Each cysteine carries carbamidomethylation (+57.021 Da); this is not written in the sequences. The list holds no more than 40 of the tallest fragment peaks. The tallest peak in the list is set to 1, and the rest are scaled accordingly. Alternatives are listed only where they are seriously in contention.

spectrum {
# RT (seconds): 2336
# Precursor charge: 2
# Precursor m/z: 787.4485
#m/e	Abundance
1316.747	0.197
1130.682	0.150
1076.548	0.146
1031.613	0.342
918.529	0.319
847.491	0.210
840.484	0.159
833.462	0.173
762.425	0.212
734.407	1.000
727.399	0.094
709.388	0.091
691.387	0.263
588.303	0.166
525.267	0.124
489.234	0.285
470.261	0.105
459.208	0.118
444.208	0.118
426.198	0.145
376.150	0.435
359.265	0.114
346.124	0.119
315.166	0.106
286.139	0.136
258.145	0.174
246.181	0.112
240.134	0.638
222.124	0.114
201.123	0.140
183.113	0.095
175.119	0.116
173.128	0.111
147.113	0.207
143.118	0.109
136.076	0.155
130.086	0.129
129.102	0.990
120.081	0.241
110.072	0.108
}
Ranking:
  EKGEVLAIPYDLVK | 99%
Elemental formula: C73H120N16O22; Precursor mass error: +3.9 ppm; Bond coverage: 10 of 13; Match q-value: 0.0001; From protein: Efflux system component YknX (yknX_2, C7GAC9)
Explained peaks:
y1 147.113
y2 246.181
y3 359.265
y6 734.407
y7 847.491
y8 918.529
y9 1031.613
y10 1130.682
y12 1316.747
b2 258.145
b3 315.166
b4 444.208
b7 727.399
b8 840.484
y1-H2O 129.102
y1-NH3 130.086
b2-H2O 240.134
b4-H2O 426.198
b5-H2O 525.267
b7-H2O 709.388
internal-GEV 286.139
internal-PYD 376.150
internal-IPYD 489.234
internal-PYDLV 588.303
Imm-Y 136.076
Another precursor seems to contribute: ISEEIGKTPVQVNEAAGFVVNR [z=3] - y1 175.119, b2 201.123, b4 459.208, y6 691.387, y7 762.425, y8 833.462, y10 1076.548

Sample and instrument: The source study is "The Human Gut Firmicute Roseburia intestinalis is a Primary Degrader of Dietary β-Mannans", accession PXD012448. The specimen is from Roseburia intestinalis L1-82. Enzyme used for proteolysis: trypsin. Instrument = Q Exactive; fragmentation = HCD.